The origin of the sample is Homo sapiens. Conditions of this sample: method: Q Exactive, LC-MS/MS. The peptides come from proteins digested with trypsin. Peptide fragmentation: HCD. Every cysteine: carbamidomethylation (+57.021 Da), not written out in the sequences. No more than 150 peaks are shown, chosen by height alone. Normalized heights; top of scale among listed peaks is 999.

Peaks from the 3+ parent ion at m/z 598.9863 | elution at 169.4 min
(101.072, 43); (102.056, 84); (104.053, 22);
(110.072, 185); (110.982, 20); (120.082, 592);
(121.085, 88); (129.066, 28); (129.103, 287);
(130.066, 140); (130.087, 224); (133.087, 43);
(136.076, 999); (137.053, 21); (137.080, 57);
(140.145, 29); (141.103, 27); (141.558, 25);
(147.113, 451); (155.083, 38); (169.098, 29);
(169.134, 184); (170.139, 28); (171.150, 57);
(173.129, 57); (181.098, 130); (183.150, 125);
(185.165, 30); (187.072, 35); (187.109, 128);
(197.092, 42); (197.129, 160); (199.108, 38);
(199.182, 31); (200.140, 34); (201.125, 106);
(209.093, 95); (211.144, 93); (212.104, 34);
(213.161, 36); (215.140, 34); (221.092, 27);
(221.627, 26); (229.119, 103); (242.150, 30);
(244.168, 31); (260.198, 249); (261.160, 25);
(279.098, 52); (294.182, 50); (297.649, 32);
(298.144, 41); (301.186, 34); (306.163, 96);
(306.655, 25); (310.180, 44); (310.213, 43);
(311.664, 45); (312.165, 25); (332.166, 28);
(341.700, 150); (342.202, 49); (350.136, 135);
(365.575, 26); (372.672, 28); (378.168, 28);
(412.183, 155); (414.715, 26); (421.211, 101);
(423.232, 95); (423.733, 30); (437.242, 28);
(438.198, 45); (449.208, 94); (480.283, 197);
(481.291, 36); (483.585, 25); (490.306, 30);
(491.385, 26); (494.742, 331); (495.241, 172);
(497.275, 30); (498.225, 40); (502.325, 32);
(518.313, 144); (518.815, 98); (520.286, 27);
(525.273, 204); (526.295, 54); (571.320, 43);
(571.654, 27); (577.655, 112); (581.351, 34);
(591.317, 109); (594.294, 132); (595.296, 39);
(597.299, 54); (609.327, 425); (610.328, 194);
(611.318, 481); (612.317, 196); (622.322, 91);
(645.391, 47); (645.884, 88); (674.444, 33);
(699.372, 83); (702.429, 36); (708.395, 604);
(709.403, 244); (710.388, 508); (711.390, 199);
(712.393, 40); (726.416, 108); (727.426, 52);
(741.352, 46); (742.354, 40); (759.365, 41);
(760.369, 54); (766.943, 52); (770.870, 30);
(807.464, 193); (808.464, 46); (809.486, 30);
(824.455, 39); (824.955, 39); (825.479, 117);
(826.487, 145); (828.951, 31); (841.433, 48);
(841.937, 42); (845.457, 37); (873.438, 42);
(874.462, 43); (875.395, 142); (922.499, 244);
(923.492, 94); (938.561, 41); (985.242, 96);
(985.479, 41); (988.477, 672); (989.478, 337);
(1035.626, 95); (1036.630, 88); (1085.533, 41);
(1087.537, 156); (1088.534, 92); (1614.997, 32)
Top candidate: LPREDVYDVVEGYIK
Probability: 99%
Other possibilities: none
Mods: none | Calculated mass: 1793.9200 Da | Share of listed intensity explained: 58% | Bonds covered: 11 of 14 | Protein: Nucleolar pre-ribosomal-associated protein 1 (URB1, O60287) | Residues: 59-73 | Precursor neutral mass: 1793.937 Da | Order taken from the database: R3-D5, G12-Y13
Peak identities: 102.056 -> immonium E | 129.103 -> y1-H2O | 130.087 -> y1-NH3 | 136.076 -> immonium Y | 137.080 -> immonium Y 13C | 147.113 -> y1 | 183.150 -> a2 | 187.072 -> int EG | 201.125 -> int VE-CO | 211.144 -> b2 | 221.092 -> int GY | 229.119 -> int VE | 260.198 -> y2 | 279.098 -> int YD | 297.649 -> b5-NH3 2+ | 306.163 -> b5 2+ | 350.136 -> int EGY | 378.168 -> int DVY | 449.208 -> int VEGY | 480.283 -> y4 | 494.742 -> b8 2+ | 495.241 -> b8 2+ 13C | 591.317 -> y5-H2O | 594.294 -> b5-NH3 | 595.296 -> b5-NH3 13C | 597.299 -> int PREDV | 609.327 -> y5 | 610.328 -> y5 13C | 611.318 -> b5 | 612.317 -> b5 13C | 708.395 -> y6 | 709.403 -> y6 13C | 710.388 -> b6 | 711.390 -> b6 13C | 712.393 -> b6 13C2 | 759.365 -> b13-H2O 2+ | 760.369 -> int PREDVY | 807.464 -> y7 | 808.464 -> y7 13C | 841.433 -> y14 2+ | 841.937 -> y14 2+ 13C | 922.499 -> y8 | 988.477 -> b8 | 989.478 -> b8 13C | 1087.537 -> b9 | 1088.534 -> b9 13C